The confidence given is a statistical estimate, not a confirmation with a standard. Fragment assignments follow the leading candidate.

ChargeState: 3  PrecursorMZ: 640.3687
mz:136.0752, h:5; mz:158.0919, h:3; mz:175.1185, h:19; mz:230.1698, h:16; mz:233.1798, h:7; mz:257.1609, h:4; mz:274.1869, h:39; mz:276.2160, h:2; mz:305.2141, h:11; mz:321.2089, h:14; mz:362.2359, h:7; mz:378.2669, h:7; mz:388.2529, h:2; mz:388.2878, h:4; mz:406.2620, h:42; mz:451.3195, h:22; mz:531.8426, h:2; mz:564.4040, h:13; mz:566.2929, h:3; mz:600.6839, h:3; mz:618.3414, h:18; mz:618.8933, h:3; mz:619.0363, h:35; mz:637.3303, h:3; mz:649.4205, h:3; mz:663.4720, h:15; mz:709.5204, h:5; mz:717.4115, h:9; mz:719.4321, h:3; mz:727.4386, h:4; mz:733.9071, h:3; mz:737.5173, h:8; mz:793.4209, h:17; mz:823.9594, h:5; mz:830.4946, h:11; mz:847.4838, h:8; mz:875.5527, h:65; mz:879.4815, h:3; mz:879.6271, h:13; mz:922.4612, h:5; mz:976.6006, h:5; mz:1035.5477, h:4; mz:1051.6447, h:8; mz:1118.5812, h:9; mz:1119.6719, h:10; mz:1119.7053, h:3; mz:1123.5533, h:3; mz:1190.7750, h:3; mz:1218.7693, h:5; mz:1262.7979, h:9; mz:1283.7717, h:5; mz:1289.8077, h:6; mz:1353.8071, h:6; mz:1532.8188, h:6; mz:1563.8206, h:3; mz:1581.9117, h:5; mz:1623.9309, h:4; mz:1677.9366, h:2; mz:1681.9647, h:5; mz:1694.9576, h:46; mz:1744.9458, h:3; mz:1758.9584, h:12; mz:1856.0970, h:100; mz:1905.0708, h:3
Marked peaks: 175.1185 -> y1 +R, 274.1869 -> y2 +V, 566.2929 -> y4 +YE, 637.3303 -> y5 +A, 793.4209 -> y7 +GV, 922.4612 -> y8 +E, 1035.5477 -> y9 +I, 737.5173 -> b1 +[TMTpro]-K[TMTpro], 1353.8071 -> b7, 158.0919 -> y1-NH3, 257.1609 -> y2-NH3, 1118.5812 -> y10-CH4SO, 1119.7053 -> b5-CH4SO, 1218.7693 -> b6-CH4SO, 1289.8077 -> b7-CH4SO, 1581.9117 -> b9-CH4SO, 709.5204 -> a1, 619.0363 -> precursor-CH4SO 3+, 136.0752 -> imm. Y, 305.2141 -> tag ion
Match: [TMTpro]-K[TMTpro]M[Oxidation]IEGVAYEVR
Certainty: 0.99
Elemental formula: C73[13C]14H145N17[15N]4O24S | Calculated mass: 1918.0843 Da | Share of listed intensity explained: 27% | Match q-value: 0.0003 | Protein: Myosin-binding protein C, slow-type (Mybpc1, A0A571BEN1) | Precursor neutral mass: 1918.084 Da | Order not fixed by the main ion series: G5-V6, Y8-E9

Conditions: The sample material stems from Mus musculus. Sample details: strain: C57BL/6J; genotype: wild type; mixed in run: ages 6, 15, 24 and 30 months. The peptides come from proteins digested with trypsin. Run on Orbitrap Fusion Lumos.